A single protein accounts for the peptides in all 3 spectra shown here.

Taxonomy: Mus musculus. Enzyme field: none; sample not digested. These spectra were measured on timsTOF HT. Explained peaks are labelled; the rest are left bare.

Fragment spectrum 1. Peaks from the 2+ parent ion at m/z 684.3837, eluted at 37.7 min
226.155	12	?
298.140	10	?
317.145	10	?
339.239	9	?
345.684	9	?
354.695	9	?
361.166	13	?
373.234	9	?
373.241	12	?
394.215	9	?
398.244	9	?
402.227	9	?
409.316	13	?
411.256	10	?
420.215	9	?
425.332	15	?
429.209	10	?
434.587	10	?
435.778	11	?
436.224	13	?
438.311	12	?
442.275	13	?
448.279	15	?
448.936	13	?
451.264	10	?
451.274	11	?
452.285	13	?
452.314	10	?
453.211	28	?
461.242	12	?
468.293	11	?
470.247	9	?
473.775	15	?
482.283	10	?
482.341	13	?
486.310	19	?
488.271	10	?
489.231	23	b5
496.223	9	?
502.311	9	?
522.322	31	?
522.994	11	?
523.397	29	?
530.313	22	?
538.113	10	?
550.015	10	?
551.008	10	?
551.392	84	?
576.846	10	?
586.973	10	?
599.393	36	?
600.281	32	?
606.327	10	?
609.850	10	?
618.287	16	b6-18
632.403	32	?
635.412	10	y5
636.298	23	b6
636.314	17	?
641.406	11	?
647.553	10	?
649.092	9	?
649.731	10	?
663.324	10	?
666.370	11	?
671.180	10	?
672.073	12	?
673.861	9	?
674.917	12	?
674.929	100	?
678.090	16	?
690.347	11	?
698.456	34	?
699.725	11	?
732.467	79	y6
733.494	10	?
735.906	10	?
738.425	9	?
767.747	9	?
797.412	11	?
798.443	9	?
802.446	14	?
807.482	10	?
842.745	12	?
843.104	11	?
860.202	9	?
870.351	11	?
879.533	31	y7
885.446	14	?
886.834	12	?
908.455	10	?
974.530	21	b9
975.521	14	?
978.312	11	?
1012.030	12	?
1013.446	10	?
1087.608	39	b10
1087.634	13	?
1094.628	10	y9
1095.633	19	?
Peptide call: ATTSQFPKLLVY [firm]

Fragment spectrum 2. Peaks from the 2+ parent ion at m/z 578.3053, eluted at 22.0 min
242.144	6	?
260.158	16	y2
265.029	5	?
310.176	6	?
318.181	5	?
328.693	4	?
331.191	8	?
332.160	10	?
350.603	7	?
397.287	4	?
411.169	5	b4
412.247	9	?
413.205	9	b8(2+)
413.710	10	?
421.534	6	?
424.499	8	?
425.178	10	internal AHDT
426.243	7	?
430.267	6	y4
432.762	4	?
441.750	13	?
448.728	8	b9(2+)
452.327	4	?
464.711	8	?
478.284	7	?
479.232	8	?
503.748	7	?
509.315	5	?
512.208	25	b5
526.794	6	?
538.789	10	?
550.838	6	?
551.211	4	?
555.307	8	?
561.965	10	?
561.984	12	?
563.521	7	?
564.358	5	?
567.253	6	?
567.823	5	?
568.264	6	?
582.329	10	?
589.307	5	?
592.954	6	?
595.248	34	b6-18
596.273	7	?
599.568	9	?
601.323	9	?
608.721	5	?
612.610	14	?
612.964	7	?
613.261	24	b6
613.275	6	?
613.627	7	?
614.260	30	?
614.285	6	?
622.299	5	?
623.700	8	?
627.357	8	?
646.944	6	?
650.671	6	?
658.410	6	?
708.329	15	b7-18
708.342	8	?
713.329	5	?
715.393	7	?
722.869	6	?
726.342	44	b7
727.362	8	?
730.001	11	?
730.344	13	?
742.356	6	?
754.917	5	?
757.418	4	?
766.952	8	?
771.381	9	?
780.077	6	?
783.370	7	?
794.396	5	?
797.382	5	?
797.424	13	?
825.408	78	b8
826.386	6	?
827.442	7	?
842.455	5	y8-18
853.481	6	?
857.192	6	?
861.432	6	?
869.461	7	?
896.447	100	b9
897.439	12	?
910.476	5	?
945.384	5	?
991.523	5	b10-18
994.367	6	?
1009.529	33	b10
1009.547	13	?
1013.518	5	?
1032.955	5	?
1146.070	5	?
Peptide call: SAHDTTLVALQ [firm]

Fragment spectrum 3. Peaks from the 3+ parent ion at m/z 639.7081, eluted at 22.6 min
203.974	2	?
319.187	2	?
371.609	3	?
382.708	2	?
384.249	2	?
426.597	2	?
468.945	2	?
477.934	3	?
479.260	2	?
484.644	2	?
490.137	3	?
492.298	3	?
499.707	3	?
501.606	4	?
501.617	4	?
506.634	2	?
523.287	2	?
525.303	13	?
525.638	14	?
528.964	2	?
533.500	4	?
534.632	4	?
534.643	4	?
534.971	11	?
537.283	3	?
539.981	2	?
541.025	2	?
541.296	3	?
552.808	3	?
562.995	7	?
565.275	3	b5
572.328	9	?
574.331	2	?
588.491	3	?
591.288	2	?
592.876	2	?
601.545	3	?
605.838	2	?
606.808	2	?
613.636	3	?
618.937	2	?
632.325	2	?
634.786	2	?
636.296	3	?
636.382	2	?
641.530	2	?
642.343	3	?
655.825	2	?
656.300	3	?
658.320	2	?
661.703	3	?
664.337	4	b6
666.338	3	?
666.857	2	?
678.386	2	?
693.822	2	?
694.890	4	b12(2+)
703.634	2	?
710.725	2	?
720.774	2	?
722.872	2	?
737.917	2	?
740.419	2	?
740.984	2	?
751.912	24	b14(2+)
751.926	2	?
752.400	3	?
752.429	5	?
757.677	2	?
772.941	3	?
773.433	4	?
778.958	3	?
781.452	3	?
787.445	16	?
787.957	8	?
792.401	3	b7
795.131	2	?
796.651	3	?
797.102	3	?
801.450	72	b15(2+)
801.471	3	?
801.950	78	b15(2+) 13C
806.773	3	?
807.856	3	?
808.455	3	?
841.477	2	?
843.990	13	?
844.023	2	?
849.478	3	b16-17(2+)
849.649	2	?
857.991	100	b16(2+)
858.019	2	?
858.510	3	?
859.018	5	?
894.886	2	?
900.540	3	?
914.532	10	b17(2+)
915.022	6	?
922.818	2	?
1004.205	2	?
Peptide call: GIHEQVQKARLQGGVLLA [firm]

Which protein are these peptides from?
Lysosomal acid phosphatase (Acp2, P24638).

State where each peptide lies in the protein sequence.
GIHEQVQKARLQGGVLLA (245-262), ATTSQFPKLLVY (272-283), SAHDTTLVALQ (284-294).

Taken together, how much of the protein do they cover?
41 of the 423 residues, or 10%.